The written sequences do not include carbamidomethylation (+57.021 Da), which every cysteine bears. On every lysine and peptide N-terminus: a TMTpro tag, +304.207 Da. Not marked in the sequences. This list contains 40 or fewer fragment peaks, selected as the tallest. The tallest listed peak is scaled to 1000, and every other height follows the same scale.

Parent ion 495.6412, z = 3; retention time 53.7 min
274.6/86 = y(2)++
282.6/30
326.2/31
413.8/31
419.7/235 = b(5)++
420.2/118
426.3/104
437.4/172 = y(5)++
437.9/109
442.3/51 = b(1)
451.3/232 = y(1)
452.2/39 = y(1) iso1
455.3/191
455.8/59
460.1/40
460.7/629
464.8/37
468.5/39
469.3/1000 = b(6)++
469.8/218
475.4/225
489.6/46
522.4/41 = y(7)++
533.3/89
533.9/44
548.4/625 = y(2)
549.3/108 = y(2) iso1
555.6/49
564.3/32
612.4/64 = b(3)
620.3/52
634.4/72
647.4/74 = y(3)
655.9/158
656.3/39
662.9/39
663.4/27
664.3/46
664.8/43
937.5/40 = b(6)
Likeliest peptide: HLGPEVPK (0.99)
Mods: only the fixed ones | Chemical formula: C56[13C]14H115N13[15N]4O17 | Monoisotopic mass: 1483.9008 Da | Mass error: +0.7 ppm | Bond coverage: 5 of 7 | Protein match: Peptidase S8/S53 domain-containing protein (KY5_3092, A0A291Q8I4) | Location: 760-767 | Species: Streptomyces formicae | Order not fixed by the main ion series: L2-G3, P4-E5

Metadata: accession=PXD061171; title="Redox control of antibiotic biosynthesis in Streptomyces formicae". In terms of species, the sample is from Streptomyces formicae. Conditions of this sample: material: whole-cell biomass; medium: SFM agar; time: 5 days growth. Proteolytic enzyme: trypsin. Spectra were acquired by CID fragmentation; the instrument was Orbitrap Eclipse. Fragment m/z values are accurate only to about 0.5.